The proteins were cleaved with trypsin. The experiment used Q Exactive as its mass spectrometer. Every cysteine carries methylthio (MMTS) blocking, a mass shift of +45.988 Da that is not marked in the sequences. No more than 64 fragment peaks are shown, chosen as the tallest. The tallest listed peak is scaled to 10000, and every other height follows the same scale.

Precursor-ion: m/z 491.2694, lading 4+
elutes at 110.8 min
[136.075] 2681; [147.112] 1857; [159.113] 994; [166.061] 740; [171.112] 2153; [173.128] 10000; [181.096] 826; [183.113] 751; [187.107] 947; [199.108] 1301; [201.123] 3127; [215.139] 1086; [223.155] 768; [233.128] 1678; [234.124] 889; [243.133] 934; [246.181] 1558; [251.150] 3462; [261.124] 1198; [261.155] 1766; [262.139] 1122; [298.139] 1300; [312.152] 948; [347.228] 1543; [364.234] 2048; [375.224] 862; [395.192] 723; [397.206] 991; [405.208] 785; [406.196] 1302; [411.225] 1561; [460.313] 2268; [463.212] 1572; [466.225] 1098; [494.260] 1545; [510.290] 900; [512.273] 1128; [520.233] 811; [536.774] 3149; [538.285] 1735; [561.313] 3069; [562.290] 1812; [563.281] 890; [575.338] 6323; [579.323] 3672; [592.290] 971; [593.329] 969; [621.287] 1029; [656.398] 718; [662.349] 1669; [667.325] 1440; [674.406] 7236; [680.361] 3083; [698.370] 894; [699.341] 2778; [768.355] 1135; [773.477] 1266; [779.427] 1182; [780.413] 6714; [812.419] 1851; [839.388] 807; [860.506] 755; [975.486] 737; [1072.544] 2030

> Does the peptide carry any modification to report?
No, there is none to report.

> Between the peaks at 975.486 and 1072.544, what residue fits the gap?
With a residue mass of 97.053, proline (P) matches the gap of 97.058.

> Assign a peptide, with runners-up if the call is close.
1. IHLQSLPTPYLHVSDGGK - 90%

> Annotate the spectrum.
m/z 136.075: immonium Y
m/z 147.112: y1
m/z 187.107: y2-NH3
m/z 223.155: a2
m/z 251.150: b2
m/z 261.155: y3
m/z 364.234: b3
m/z 463.212: y5
m/z 536.774: y10++
m/z 561.313: b5-H2O
m/z 579.323: b5
m/z 699.341: y7
m/z 812.419: y8
m/z 975.486: y9
m/z 1072.544: y10

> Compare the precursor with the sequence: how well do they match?
The calculated value is m/z 491.2665, and the resulting error is +5.8 ppm.

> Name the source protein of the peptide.
Ferulic acid decarboxylase 1 (FDC1, Q03034), residues 134 to 151.

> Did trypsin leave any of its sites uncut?
Count: 0.

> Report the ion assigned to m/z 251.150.
m/z: 251.150 | Ion: b2 | Description: the first 2 residues (IH), charge 1+